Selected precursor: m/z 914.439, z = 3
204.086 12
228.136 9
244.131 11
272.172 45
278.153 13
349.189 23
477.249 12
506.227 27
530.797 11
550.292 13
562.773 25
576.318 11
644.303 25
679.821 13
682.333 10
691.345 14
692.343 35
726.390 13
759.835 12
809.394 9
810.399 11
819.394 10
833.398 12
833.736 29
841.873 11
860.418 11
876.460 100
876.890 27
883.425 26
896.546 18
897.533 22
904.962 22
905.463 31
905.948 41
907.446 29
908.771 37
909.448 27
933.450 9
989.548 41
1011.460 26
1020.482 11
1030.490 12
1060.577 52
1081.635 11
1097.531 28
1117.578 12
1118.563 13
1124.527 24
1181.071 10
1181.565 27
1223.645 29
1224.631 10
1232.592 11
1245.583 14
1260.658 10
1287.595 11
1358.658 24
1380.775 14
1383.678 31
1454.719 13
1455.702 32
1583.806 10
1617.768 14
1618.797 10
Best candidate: KDHSDVSNQLYAC[Carbamidomethyl]YAIGKDVQAMK (prob. 0.99)
Theoretical neutral mass: 2740.2949 Da | Backbone bonds with an ion: 16 of 23 | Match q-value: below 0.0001
Ions assigned: 278.153 y2 +MK, 349.189 y3 +A, 477.249 y4 +Q, 576.318 y5 +V, 691.345 y6 +D, 876.460 y8 +GK, 989.548 y9 +I, 1060.577 y10 +A, 530.797 y10^2, 1223.645 y11 +Y, 1383.678 y12 +C[Carbamidomethyl], 692.343 y12^2, 1454.719 y13 +A, 1617.768 y14 +Y, 809.394 y14^2, 1030.490 y18^2, 1181.071 y21^2 +SDV, 833.398 y22^3 +H, 244.131 b2 +KD, 1011.460 b9, 506.227 b9^2, 1124.527 b10 +L, 562.773 b10^2, 1287.595 b11 +Y, 644.303 b11^2, 1358.658 b12 +A, 679.821 b12^2, 759.835 b13^2 +C[Carbamidomethyl], 876.890 b15^2 +YA, 1232.592 b22^2, 908.771 p-17^3, 228.136 internal-VQ, 833.736 y22^3 13C

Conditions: Sampled organism(s): Nasonia vitripennis. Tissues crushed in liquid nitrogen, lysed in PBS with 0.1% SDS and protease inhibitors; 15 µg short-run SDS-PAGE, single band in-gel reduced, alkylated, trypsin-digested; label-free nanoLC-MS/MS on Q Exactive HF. enzyme=trypsin. Instrument used: Q Exactive HF.